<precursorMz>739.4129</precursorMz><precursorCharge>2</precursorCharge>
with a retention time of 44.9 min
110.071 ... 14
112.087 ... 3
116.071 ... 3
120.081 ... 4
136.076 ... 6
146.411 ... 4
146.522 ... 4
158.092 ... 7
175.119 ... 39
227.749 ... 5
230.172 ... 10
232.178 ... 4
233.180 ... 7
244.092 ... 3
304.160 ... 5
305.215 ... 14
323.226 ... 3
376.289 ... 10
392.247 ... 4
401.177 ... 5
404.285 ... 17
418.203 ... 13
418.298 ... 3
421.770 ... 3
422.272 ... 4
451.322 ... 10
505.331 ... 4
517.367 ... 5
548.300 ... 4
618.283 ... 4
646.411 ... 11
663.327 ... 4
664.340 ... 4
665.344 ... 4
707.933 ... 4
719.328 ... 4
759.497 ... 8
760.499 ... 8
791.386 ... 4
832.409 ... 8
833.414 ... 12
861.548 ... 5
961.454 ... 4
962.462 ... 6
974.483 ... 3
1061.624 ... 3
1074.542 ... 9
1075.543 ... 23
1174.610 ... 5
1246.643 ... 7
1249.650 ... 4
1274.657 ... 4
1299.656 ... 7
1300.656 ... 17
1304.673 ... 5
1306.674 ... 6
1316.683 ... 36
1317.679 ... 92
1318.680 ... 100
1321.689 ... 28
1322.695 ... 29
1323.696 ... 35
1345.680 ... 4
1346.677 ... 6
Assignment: (tmtpro)-VLELTAENER (99%)
Molecular formula: C57[13C]7H109N15[15N]2O22; Calculated mass: 1476.8109 Da; Error: +0.3 ppm; Cleavages seen: 8 of 9; Protein: CCAAT/enhancer-binding protein beta (CEBPB, P17676)
Fragment assignments:
  112.087 imm. R-NH3
  158.092 y1-NH3
  175.119 y1
  304.160 y2
  305.215 whole tag
  376.289 a1
  401.177 y3-NH3
  404.285 b1
  418.203 y3
  517.367 b2
  618.283 y5
  646.411 b3
  719.328 y6
  759.497 b4
  832.409 y7
  961.454 y8
  1074.542 y9

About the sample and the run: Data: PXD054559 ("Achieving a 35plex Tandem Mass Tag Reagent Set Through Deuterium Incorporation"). Sample from Homo sapiens. Sample details: material: cells. Peptides were produced with trypsin as the protease. Fragmentation used: HCD.